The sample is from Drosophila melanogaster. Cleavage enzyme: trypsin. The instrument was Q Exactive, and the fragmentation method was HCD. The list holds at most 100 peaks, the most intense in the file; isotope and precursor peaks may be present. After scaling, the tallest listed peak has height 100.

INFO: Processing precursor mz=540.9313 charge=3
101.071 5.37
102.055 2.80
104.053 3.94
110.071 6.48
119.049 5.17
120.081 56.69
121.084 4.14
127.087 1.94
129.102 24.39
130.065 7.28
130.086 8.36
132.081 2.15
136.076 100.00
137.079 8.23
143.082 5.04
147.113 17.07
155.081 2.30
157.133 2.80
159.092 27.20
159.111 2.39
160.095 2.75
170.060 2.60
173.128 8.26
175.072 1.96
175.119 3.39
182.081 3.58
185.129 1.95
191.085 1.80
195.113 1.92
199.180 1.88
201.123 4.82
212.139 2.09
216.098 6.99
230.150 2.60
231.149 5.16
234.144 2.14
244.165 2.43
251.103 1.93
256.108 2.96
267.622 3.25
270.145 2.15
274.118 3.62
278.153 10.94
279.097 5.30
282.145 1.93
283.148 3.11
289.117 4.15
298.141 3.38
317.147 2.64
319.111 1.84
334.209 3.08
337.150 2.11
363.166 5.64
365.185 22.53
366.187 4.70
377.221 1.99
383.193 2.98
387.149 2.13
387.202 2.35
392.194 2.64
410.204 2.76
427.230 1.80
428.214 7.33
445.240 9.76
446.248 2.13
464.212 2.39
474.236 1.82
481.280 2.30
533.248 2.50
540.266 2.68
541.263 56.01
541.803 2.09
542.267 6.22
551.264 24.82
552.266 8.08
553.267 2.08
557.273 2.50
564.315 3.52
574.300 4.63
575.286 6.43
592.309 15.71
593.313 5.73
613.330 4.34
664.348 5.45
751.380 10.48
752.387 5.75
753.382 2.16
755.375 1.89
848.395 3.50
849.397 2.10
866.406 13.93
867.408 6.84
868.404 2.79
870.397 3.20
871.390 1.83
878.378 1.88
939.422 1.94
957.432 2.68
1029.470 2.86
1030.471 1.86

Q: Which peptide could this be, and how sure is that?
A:
1. KTSQFYDSLWSMK [very high]

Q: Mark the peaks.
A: 136.076: immonium Y, 120.081: immonium F, 551.264: y4, 129.102: y1-H2O, 365.185: y3, 147.113: y1, 592.309: b5, 866.406: y7, 278.153: y2, 751.380: y6, 445.240: b4, 130.086: y1-NH3, 173.128: SL-CO internal, 137.079: immonium Y M+1, 552.266: y4 M+1, 428.214: b4-NH3, 216.098: SQ internal, 867.408: y7 M+1, 575.286: b5-NH3, 752.387: y6 M+1, 593.313: b5 M+1, 363.166: SQF internal, 664.348: y5, 101.071: immonium Q, 279.097: YD internal, 201.123: SL internal, 366.187: y3 M+1, 574.300: b5-H2O, 121.084: immonium F M+1, 104.053: immonium M, 274.118: WS internal, 564.315: a5, 848.395: y7-H2O, 267.622: y4-NH3²⁺, 870.397: b7, 256.108: WS-H2O internal, 1029.470: y8, 868.404: y7 M+2, 957.432: b8, 317.147: TSQ internal, 230.150: b2, 533.248: y4-H2O, 464.212: TSQF internal, 387.202: SLW internal, 849.397: y7-H2O M+1, 212.139: b2-H2O, 553.267: y4 M+2, 939.422: b8-H2O, 251.103: YD-CO internal, 755.375: b6, 1030.471: y8 M+1, 474.236: SLWS internal, 427.230: b4-H2O

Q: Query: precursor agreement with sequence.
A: m/z (calc) = 540.9291; error = +4.1 ppm.

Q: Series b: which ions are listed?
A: b2, b4, b5, b6, b7 and b8.

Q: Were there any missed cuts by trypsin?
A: Cleavage was missed after K1, for a total of 1.